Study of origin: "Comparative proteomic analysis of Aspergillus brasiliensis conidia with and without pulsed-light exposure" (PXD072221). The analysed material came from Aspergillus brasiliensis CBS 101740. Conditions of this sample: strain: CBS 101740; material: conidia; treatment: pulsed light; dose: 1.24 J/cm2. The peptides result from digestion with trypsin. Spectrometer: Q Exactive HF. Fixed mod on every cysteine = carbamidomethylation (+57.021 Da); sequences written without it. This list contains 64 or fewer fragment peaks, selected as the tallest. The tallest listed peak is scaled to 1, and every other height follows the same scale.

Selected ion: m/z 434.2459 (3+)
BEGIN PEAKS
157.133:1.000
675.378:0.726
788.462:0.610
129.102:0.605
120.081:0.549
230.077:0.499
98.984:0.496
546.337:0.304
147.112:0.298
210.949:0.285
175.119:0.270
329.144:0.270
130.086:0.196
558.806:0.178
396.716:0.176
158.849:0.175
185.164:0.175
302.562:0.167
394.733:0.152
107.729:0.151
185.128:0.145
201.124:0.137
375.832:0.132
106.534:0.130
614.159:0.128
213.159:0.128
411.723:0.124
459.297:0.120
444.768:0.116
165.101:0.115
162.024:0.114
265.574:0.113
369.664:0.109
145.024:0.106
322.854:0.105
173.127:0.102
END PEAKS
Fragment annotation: 175.12 is y1 +R, 459.30 is y4 +GKV, 546.34 is y5 +S, 675.38 is y6 +E, 788.46 is y7 +I, 394.73 is y7++, 558.81 is y10++ +NDV, 185.13 is b2 +AL, 157.13 is a2, 329.14 is NDV internal
ID: ALNDVIESGKVR
Certainty: secure, 99%
Other possibilities: n/a
Monoisotopic mass: 1299.7147 Da
Precursor error: +0.9 ppm
Intensity explained: 41%
Bond coverage: 6 of 11
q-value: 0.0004
Protein's organism: Aspergillus brasiliensis
Measured neutral mass: 1299.716 Da
Stretches of unproven order: A1-L2, N3-V5, G9-V11